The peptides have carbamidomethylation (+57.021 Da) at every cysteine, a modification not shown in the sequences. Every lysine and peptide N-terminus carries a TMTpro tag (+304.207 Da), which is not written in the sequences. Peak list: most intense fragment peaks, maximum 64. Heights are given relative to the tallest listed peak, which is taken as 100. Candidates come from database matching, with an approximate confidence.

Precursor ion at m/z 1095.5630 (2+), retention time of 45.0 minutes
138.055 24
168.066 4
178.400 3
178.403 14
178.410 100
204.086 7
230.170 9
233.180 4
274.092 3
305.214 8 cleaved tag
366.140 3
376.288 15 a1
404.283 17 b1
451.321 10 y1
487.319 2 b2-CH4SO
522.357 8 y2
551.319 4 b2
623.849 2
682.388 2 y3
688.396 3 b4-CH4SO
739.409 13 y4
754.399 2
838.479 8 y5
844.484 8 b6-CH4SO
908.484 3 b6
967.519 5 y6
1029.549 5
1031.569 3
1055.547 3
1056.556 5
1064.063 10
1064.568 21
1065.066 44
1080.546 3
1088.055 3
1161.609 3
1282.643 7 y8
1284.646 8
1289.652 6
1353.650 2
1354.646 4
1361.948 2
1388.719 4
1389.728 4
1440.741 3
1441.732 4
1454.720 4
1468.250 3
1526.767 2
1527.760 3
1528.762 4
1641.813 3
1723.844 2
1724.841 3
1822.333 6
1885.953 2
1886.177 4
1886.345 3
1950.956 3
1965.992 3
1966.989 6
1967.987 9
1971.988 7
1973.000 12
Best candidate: VM[Oxidation]NSGVWEEVGCAK (confidence 0.99)
PTMs: oxidation on M2 | Molecular formula: C82[13C]14H154N20[15N]4O29S2 | Backbone bonds with an ion: 9 of 13 | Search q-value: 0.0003 | Protein: Proteasome assembly chaperone 1 (PSMG1, O95456) | Neutral mass: 2189.111 Da | Termini: one end was not made by the enzyme | Order not shown by the fragments: N3-V6, W7-E8

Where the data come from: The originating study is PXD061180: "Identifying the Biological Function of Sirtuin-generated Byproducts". The sample was prepared from Homo sapiens. Conditions of this sample: strain: HCT116; material: cell lysate; extract: soluble fraction after 48-58 °C heat gradient; multiplexed treatments: water control, O-acetyl-ADP-ribose, ADP-ribose, nicotinamide, NAD, AMP (1 mM each). Digestion was done with trypsin. MS instrument: Orbitrap Fusion Lumos | fragmentation: HCD.